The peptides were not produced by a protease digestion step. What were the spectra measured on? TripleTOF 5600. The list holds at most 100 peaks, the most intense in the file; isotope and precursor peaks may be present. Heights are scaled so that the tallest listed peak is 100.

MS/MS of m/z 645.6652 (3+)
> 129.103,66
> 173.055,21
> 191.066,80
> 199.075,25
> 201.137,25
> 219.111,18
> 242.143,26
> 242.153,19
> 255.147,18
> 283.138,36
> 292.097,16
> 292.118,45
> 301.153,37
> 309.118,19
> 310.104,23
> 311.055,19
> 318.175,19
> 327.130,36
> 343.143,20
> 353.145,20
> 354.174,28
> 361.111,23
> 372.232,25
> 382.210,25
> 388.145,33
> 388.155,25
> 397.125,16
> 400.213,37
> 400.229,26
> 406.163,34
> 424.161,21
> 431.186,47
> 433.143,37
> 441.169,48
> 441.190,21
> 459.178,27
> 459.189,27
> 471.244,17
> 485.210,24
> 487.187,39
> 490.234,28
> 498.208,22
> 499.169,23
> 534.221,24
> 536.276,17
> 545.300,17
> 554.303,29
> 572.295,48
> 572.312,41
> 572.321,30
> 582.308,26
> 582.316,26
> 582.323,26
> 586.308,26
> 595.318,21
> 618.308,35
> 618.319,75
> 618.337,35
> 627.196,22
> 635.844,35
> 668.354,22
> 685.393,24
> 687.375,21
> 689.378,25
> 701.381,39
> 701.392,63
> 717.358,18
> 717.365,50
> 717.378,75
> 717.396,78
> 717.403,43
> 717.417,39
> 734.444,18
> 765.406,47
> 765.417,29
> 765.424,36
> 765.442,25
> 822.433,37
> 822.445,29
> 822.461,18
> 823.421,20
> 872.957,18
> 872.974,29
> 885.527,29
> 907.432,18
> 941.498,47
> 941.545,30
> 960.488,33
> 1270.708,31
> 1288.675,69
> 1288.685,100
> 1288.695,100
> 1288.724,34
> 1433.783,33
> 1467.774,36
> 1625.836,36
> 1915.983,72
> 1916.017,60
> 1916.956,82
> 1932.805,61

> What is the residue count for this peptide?
Residue count: 18.

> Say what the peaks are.
1288.685 is b12; 191.066 is y2; 717.396 is b7; 618.319 is b6; 701.392 is b13²⁺; 292.118 is y3; 400.213 is b4; 301.153 is b3; 1625.836 is b15-H2O; 283.138 is b3-H2O; 635.844 is b12-H2O²⁺; 406.163 is y4; 388.145 is y4-H2O; 1270.708 is b12-H2O; 822.445 is b15²⁺; 765.417 is b14²⁺; 586.308 is b11-H2O²⁺; 382.210 is b4-H2O; 534.221 is y5; 173.055 is y2-H2O; 595.318 is b11²⁺; 872.957 is b16²⁺; 536.276 is b10-NH3²⁺

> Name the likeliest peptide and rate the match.
KGDVAFVKDQTVIQNTDG
Estimated confidence: confident, 99%

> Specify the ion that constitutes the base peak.
For m/z 1288.685, the assignment is b12: the first 12 residues (KGDVAFVKDQTV), charge 1+.

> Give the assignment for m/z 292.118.
The signal at m/z 292.118 is annotated y3: the last 3 residues (TDG), charge 1+.

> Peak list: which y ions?
y2, y3, y4 and y5.